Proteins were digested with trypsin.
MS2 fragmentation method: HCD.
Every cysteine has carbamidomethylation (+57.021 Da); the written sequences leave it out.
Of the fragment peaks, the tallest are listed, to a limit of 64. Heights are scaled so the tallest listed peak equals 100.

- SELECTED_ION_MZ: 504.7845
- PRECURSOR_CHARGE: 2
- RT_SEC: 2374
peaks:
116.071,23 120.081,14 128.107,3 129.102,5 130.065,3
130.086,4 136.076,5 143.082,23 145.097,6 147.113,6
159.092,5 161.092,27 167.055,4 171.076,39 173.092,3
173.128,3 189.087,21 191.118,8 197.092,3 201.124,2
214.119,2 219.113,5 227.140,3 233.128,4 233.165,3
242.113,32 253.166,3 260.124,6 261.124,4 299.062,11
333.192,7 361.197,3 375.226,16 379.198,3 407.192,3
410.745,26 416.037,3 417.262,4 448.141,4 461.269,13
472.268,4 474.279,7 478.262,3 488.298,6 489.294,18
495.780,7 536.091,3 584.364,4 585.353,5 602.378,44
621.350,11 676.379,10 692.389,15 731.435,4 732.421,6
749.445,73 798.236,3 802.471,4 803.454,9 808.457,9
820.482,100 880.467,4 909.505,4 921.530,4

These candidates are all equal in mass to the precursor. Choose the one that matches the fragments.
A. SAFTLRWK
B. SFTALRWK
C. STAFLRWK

Option C. Matched b and y fragment ions: 8 for A, 8 for B and 14 for C.

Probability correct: 0.99
Assigned peaks: 820.482 -> y6 | 749.445 -> y5 | 602.378 -> y4 | 171.076 -> b2-H2O | 242.113 -> b3-H2O | 161.092 -> a2 | 410.745 -> y6++ | 189.087 -> b2 | 489.294 -> y3 | 375.226 -> y5++ | 120.081 -> Imm-F | 461.269 -> y7++ | 676.379 -> b6 | 803.454 -> y6-NH3 | 191.118 -> AF-CO internal | 333.192 -> y2 | 495.780 -> precursor-H2O++ | 732.421 -> y5-NH3 | 488.298 -> AFLR internal | 147.113 -> y1 | 145.097 -> TA-CO internal | 260.124 -> b3 | 129.102 -> y1-H2O | 585.353 -> y4-NH3 | 219.113 -> AF internal | 159.092 -> Imm-W | 417.262 -> FLR internal | 584.364 -> y4-H2O | 130.086 -> y1-NH3 | 472.268 -> y3-NH3 | 921.530 -> y7 | 379.198 -> a4 | 407.192 -> b4 | 173.092 -> TA internal